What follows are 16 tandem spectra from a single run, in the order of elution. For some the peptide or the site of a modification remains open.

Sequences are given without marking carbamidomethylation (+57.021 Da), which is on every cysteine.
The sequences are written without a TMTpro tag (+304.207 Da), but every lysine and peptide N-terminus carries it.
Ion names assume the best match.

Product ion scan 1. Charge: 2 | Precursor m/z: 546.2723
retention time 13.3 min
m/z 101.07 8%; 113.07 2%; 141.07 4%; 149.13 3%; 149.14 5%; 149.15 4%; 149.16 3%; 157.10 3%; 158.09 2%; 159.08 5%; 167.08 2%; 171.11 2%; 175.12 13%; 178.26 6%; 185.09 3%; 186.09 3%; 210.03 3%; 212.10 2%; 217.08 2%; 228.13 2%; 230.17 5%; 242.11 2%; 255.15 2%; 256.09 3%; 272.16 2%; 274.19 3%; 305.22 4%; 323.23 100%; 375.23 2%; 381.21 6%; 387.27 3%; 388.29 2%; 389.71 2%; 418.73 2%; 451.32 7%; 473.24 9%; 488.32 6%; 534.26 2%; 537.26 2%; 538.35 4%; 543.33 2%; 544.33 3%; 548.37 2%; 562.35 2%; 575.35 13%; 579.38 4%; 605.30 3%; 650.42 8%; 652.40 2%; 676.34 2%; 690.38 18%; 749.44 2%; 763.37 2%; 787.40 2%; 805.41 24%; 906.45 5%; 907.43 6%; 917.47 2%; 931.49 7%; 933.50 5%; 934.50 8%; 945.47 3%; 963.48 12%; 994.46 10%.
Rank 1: unassigned

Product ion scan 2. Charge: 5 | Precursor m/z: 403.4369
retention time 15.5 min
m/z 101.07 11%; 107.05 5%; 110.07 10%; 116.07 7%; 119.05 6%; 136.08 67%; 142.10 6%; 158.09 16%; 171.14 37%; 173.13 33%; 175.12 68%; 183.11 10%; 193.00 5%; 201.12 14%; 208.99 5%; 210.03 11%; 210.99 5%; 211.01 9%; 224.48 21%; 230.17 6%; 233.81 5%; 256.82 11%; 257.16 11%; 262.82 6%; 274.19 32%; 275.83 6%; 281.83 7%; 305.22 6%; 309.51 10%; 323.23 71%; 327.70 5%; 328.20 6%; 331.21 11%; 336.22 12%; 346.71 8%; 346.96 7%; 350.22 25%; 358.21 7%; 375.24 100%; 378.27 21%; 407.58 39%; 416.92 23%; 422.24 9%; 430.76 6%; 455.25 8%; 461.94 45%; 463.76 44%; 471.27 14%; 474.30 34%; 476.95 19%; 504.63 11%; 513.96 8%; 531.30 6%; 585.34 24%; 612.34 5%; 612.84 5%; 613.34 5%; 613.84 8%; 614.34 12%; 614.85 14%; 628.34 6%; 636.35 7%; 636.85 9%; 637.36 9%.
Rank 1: no peptide assigned

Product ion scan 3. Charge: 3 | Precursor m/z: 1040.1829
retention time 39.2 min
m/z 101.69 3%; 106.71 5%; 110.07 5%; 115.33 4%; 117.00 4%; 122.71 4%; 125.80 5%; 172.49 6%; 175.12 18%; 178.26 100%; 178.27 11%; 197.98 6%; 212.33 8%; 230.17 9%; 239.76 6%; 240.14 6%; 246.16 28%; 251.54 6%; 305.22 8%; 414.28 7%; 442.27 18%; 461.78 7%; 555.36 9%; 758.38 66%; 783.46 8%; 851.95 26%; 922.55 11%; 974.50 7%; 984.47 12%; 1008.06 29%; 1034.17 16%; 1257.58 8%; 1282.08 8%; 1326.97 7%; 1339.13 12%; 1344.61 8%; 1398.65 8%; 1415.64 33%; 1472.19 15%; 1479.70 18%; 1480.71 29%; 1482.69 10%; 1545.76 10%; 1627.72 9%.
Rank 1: unassigned

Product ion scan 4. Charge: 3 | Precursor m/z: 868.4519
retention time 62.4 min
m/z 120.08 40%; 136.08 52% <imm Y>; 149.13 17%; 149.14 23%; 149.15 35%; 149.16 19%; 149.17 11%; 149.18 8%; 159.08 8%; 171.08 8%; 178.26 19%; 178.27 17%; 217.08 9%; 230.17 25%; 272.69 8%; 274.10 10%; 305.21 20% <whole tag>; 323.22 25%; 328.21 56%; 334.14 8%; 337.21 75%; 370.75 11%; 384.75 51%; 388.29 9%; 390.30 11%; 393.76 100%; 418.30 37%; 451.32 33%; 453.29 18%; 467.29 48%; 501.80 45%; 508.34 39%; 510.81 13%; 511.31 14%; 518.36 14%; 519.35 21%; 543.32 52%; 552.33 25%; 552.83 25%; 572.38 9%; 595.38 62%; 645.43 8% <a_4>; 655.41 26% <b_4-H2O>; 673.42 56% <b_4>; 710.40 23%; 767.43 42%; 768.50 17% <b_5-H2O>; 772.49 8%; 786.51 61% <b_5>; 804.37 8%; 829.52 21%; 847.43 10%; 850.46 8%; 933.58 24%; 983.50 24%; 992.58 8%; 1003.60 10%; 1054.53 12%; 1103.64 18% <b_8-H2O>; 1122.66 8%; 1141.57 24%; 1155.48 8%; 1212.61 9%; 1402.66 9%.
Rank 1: ATVPIYATGVLTCYIQEEDR (0.60)

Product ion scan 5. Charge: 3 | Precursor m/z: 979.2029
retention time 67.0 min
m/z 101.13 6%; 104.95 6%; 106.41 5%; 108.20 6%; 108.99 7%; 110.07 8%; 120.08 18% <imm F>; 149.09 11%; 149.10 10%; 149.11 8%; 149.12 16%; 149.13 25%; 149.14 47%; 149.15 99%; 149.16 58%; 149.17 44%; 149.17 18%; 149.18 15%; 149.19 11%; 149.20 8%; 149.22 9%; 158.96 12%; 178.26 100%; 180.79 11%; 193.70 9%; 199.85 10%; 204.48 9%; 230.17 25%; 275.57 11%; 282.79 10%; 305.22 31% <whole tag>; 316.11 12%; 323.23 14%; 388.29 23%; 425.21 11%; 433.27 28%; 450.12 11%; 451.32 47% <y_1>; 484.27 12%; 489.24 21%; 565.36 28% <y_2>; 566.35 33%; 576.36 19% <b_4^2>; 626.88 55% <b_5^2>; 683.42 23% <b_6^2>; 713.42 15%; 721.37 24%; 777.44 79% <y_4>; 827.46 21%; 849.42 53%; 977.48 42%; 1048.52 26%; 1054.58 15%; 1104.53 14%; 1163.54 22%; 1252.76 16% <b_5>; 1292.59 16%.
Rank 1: WKVETLPGSCGTSFPDNK (0.85)
Molecular formula: C113[13C]21H210N26[15N]6O38S | Precursor mass error: +4.7 ppm | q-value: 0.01

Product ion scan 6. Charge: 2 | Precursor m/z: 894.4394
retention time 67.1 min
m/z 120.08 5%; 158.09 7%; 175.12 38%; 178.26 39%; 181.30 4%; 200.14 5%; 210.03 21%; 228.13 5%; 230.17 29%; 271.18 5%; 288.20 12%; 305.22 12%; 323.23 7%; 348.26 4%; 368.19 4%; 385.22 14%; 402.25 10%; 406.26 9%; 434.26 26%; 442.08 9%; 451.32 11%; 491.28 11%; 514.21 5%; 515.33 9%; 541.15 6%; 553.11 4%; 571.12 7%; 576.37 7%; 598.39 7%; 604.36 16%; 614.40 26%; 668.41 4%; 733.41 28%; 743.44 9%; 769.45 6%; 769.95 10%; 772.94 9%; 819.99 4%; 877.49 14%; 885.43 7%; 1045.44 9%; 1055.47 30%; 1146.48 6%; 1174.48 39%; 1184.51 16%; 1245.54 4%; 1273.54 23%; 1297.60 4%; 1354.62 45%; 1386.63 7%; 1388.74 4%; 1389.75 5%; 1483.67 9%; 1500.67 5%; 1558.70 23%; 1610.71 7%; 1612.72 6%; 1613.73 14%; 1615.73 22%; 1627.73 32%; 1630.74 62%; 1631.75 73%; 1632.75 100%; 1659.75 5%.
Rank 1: unknown

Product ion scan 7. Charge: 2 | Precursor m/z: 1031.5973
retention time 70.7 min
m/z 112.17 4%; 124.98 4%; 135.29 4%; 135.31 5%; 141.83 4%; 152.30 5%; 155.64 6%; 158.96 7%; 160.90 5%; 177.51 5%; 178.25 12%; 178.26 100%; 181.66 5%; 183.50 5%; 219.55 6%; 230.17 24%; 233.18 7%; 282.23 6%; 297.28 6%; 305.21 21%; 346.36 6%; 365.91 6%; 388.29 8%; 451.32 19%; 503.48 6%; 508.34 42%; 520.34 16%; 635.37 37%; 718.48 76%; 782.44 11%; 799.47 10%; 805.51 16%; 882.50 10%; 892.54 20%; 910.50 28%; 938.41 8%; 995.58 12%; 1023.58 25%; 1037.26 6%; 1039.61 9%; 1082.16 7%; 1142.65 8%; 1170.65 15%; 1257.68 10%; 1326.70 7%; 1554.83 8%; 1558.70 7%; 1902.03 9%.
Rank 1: no confident match

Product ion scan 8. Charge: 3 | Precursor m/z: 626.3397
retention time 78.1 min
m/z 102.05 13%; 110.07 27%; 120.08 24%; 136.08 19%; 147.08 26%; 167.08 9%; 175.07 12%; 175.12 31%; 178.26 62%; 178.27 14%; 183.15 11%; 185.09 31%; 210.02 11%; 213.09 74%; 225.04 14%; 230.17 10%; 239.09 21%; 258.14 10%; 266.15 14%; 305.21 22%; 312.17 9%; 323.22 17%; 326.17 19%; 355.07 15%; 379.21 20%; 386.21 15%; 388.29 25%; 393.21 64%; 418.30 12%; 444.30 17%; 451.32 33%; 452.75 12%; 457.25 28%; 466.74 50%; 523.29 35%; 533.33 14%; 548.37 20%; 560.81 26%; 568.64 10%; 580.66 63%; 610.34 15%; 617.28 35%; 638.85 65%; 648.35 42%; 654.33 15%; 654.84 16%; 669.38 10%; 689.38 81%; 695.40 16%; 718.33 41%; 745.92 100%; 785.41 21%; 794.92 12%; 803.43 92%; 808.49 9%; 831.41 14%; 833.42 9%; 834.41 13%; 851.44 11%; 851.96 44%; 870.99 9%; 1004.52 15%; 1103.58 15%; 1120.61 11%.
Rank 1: not identified

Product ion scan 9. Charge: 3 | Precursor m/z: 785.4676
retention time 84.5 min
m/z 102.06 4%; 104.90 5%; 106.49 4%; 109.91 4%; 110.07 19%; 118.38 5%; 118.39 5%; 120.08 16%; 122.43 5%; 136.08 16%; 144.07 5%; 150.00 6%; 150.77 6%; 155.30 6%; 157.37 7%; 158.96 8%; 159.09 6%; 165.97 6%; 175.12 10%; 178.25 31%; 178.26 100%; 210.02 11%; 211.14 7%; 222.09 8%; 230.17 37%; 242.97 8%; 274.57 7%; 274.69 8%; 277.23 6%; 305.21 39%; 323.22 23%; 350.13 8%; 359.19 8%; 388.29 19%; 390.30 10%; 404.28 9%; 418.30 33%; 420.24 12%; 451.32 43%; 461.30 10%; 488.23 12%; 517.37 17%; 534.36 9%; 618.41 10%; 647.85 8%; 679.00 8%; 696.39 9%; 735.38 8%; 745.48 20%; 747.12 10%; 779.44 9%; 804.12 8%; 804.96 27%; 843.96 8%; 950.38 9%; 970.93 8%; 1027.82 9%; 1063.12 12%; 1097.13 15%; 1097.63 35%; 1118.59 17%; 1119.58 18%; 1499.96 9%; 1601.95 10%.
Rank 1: unassigned

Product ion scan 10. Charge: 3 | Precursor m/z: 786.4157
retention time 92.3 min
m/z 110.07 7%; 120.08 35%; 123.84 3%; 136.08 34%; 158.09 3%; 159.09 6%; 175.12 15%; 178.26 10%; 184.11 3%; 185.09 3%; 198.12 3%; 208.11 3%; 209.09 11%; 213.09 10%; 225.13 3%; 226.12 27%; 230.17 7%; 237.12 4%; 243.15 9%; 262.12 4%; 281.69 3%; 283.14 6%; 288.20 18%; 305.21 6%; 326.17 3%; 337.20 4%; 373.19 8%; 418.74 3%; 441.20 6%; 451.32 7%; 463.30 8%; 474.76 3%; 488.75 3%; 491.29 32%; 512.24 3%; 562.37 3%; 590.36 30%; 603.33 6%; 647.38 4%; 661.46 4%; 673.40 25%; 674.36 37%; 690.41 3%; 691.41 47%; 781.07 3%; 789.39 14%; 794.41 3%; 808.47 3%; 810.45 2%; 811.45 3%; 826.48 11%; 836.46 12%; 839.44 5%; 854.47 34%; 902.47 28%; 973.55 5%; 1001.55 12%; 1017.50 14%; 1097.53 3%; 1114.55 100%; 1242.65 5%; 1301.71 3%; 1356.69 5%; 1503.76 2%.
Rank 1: no confident match

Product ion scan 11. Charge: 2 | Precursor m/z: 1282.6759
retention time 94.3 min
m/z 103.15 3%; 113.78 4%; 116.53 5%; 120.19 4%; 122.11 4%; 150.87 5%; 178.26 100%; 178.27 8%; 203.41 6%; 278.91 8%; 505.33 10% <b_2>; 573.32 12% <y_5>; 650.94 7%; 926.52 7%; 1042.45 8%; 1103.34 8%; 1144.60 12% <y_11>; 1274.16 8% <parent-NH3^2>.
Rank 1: LSLQNCGLTEAGCGILPGMLR (0.60)

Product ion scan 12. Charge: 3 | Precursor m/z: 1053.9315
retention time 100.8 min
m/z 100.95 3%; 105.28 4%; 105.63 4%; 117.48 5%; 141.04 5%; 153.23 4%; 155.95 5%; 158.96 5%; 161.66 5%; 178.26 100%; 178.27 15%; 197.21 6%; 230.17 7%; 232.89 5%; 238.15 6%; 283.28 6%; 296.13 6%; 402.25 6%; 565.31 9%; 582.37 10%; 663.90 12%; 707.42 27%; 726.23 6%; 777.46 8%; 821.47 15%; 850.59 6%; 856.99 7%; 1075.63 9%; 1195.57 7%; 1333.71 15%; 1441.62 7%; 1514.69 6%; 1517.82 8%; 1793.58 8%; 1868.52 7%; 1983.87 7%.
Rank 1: no confident match

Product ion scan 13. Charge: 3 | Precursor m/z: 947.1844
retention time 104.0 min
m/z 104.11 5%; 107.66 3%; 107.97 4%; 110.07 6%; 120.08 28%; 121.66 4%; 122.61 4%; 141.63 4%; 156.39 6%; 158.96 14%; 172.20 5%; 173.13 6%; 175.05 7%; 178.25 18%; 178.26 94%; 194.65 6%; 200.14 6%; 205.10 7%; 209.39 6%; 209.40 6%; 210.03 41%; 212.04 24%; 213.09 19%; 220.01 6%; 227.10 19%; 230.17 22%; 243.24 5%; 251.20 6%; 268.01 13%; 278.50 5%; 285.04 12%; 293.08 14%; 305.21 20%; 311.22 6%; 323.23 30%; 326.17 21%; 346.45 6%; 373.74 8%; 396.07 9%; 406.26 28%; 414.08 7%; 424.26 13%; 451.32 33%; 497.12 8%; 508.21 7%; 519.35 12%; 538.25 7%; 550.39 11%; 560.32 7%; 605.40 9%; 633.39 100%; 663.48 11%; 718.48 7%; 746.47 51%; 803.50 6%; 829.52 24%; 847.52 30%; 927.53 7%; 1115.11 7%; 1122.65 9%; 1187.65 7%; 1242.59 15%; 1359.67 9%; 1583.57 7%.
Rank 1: no peptide assigned

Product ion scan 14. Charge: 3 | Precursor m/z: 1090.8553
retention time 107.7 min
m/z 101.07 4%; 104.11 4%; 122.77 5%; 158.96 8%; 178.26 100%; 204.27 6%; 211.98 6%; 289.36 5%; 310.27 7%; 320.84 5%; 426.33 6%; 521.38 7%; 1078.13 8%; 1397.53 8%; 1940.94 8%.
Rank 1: no peptide assigned

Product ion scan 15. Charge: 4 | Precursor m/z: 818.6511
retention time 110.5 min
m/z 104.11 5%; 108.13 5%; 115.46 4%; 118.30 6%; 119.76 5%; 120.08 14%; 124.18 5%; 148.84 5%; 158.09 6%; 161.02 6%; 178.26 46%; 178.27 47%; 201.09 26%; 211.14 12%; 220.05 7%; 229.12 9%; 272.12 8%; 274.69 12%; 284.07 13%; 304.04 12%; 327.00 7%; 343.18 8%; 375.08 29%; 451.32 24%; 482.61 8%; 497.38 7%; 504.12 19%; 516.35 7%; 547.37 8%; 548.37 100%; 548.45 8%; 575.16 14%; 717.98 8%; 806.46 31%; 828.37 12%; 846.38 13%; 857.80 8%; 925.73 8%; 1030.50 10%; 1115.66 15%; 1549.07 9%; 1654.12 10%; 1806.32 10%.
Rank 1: none found

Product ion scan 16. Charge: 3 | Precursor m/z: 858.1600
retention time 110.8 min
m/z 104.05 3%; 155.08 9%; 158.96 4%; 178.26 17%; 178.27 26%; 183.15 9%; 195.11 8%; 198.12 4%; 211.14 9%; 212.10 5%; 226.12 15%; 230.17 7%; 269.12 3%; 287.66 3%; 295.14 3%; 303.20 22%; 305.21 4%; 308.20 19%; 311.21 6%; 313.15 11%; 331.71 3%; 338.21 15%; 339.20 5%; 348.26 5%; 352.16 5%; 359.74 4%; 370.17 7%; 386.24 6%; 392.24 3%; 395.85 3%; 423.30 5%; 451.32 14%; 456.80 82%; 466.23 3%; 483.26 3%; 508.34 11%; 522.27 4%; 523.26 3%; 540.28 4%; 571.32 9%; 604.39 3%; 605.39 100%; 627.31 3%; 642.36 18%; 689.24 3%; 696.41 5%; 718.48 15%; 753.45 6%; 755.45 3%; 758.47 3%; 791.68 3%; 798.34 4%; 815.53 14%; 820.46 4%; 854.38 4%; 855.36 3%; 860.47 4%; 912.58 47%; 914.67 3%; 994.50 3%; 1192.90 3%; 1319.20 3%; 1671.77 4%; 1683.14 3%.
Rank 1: unassigned

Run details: In terms of species, the sample is from Mus musculus. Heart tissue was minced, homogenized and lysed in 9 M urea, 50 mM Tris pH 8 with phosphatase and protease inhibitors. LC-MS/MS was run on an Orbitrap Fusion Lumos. Recorded for this sample: material: heart. Digest: trypsin. MS/MS on Orbitrap Fusion Lumos, fragmentation by HCD.